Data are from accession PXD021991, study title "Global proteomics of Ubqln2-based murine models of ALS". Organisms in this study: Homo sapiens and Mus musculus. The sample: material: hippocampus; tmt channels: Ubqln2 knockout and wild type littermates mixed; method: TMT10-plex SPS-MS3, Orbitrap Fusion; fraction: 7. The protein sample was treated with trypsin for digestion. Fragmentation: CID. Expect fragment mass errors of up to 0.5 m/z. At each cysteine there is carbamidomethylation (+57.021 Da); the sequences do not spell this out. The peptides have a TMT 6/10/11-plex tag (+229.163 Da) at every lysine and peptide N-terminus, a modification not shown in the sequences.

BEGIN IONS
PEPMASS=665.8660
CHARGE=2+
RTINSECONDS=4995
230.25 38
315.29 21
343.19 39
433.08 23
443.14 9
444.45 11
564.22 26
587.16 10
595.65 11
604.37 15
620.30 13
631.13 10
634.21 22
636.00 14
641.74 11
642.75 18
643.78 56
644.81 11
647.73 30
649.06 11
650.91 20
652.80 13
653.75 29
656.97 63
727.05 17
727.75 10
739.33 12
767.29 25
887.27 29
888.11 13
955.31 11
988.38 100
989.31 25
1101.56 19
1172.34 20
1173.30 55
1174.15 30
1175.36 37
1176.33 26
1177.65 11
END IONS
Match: ITCYMGK (secure)
Monoisotopic mass: 1329.7191 Da | Mass error: -1.2 ppm | Matched intensity: 43% | Cleavages seen: 6 of 6 | Protein: Complement factor H (Cfh, P06909)
Peak labels: 433.08 [y2], 564.22 [y3], 887.27 [y5], 988.38 [y6], 343.19 [b1], 604.37 [b3], 767.29 [b4], 955.31 [b6], 587.16 [b3-NH3], 315.29 [a1], 739.33 [a4], 656.97 [precursor-H2O++], 888.11 [y5 13C], 989.31 [y6 13C]